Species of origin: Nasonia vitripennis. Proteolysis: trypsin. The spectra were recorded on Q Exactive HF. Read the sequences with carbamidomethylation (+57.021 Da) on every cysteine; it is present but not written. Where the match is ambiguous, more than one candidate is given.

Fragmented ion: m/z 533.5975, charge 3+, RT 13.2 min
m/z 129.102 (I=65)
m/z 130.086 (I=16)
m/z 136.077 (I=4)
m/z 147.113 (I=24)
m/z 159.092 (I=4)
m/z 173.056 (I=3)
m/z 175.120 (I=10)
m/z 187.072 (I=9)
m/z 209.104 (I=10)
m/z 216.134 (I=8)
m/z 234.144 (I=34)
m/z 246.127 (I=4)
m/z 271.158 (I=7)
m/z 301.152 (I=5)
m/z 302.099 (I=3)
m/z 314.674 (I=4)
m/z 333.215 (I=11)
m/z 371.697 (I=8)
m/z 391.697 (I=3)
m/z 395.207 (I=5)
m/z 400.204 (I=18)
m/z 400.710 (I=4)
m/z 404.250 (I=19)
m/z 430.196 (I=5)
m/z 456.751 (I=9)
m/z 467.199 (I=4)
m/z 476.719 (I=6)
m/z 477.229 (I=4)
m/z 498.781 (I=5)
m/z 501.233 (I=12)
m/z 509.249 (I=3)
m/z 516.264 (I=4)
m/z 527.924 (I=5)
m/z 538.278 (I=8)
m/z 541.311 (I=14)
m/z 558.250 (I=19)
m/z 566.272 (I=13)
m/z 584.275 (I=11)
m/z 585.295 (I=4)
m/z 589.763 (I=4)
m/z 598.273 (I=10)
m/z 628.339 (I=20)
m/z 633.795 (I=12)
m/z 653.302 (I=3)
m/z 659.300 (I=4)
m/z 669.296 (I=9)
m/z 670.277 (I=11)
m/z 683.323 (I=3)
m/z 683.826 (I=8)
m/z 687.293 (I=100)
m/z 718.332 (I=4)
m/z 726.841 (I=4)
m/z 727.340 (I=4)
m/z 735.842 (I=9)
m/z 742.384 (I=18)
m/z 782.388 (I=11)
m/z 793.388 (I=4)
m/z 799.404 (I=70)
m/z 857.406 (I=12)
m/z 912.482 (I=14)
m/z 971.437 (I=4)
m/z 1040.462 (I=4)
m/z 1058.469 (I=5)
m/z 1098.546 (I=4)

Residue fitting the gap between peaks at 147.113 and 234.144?
Subtraction gives 87.031, which matches the residue mass of serine (S) (87.032).

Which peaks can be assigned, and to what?
147.113,y1+
234.144,y2+
333.215,y3+
404.250,y4+
541.311,y5+
271.158,y5++
628.339,y6+
314.674,y6++
742.384,y7+
371.697,y7++
799.404,y8+
400.204,y8++
912.482,y9+
456.751,y9++
1098.546,y11+
585.295,y12++
735.842,y15++
301.152,b3+
430.196,b4+
501.233,b5+
558.250,b6+
687.293,b7+
857.406,b9+
971.437,b10+
1058.469,b11+
598.273,b12++
633.795,b13++
683.323,b14++
726.841,b15++
129.102,y1-H2O+
130.086,y1-NH3+
216.134,y2-H2O+
782.388,y8-NH3+
391.697,y8-NH3++
727.340,y15-NH3++
669.296,b7-H2O+
670.277,b7-NH3+
477.229,b10-H2O++
1040.462,b11-H2O+
589.763,b12-NH3++
718.332,b15-NH3++
659.300,a7+
527.924,precursor-NH3+++
173.056,internal GD
187.072,internal GE
209.104,internal HA
302.099,internal GDE

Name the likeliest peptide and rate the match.
KGDEAGEIGNSHAVSK (0.99)

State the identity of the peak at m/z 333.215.
mz=333.215; ion=y3+; description=the last 3 residues (VSK), charge 1+

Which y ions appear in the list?
y1, y2, y3, y4, y5, y6, y7, y8, y9, y11, y12 and y15.

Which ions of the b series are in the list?
b3, b4, b5, b6, b7, b9, b10, b11, b12, b13, b14 and b15.

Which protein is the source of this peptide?
Calcium-transporting ATPase (A0A7M7Q154), residues 285 to 300.